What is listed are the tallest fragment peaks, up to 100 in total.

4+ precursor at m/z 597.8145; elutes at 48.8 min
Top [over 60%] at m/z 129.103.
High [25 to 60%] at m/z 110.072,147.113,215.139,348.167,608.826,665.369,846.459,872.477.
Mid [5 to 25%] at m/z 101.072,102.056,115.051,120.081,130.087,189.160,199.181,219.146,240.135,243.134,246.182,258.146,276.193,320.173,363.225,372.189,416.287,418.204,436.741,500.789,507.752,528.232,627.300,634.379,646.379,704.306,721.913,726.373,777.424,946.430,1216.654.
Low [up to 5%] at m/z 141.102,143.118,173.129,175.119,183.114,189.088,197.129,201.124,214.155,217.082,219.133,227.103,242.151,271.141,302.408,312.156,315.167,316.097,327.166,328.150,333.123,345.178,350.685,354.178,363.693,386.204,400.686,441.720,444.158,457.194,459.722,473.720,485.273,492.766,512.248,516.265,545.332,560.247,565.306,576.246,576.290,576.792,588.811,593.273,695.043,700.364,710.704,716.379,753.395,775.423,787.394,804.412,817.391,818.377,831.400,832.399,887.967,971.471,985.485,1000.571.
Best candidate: IEK[GG]EGM[Oxidation]QLISEKPETEAVVK
Certainty: 0.99
Formula: C102H174N26O37S
Monoisotopic mass: 2387.2254 Da
Mass error: +1.5 ppm
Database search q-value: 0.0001
Protein match: Spectrin beta chain, non-erythrocytic 1 (SPTBN1, Q01082)
Protein positions: 1333-1352
Protein's organism: Homo sapiens
Observed mass: 2387.229 Da
Stretches of unproven order: I1-E2, G5-M6
Identified fragments: [(101.072, "immonium Q"), (102.056, "immonium E"), (129.103, "y1-H2O"), (130.087, "y1-NH3"), (147.113, "y1"), (173.129, "y3++"), (215.139, "a2"), (243.134, "b2"), (246.182, "y2"), (327.166, "b5-H2O++"), (328.150, "internal PET"), (333.123, "internal GM[Oxidation]Q"), (345.178, "internal SEK"), (400.686, "b6-H2O++"), (416.287, "y4"), (436.741, "y8++"), (457.194, "internal PETE"), (473.720, "b7++"), (485.273, "b3"), (500.789, "y9++"), (528.232, "internal PETEA"), (545.332, "y5"), (565.306, "y10++"), (576.246, "internal K[GG]EGM[Oxidation]"), (608.826, "y11++"), (627.300, "internal PETEAV"), (646.379, "y6"), (665.369, "y12++"), (721.913, "y13++"), (775.423, "y7"), (777.424, "y14-NH3++"), (818.377, "b6"), (872.477, "y8"), (887.967, "y16++"), (946.430, "b7"), (1000.571, "y9"), (1216.654, "y11")]

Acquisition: Organism of origin: Homo sapiens. Sample details: strain: U2OS; material: cells; treatment: MG132 (proteasome inhibitor); dose: 10 µM; time: 4 h; medium: DMEM with 10% fetal bovine serum; extract: diGly (K-ε-GG) antibody enrichment; fraction: pool P2. For digestion, trypsin was used. Mass spectrometer Q Exactive, fragmentation HCD.